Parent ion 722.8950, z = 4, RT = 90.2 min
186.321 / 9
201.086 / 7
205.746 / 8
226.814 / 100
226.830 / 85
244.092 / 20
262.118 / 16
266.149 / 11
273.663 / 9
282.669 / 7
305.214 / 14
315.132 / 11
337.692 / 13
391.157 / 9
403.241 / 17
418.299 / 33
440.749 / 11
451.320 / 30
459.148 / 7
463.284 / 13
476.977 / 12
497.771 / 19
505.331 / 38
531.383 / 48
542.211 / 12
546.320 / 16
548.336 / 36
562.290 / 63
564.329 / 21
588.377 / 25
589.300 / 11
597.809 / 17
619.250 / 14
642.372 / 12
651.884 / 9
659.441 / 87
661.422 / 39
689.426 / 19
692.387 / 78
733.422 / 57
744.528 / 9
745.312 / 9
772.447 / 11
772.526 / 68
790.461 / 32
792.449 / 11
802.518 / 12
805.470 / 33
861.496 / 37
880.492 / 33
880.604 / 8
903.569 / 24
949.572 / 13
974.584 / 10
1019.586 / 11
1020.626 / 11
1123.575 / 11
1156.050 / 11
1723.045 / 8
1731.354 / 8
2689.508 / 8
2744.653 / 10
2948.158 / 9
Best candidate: [TMTpro]-SATQLVDSAQTAVEYAFLTHK[TMTpro] (99%)
Calculated mass: 2887.5577 Da
Cleavages seen: 12 of 20
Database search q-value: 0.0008
Neutral mass: 2887.551 Da
Order not fixed by the main ion series: S1-A2, V6-D7, S8-Q10, T11-Y15
Ion assignments: 451.320 y1; 588.377 y2; 689.426 y3; 802.518 y4; 949.572 y5; 1020.626 y6; 792.449 y11(2+); 463.284 b2; 564.329 b3; 692.387 b4; 805.470 b5; 1019.586 b7; 546.320 b3-18; 305.214 tag ion

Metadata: The sample derives from Bdellovibrio bacteriovorus HD100. The sample: strain: HD100 and K-12 MG1655; material: cell pellet; genotype: wild type; medium: Ca/HEPES buffer. The enzyme used for digestion was trypsin. The spectra were recorded on Orbitrap Fusion Lumos.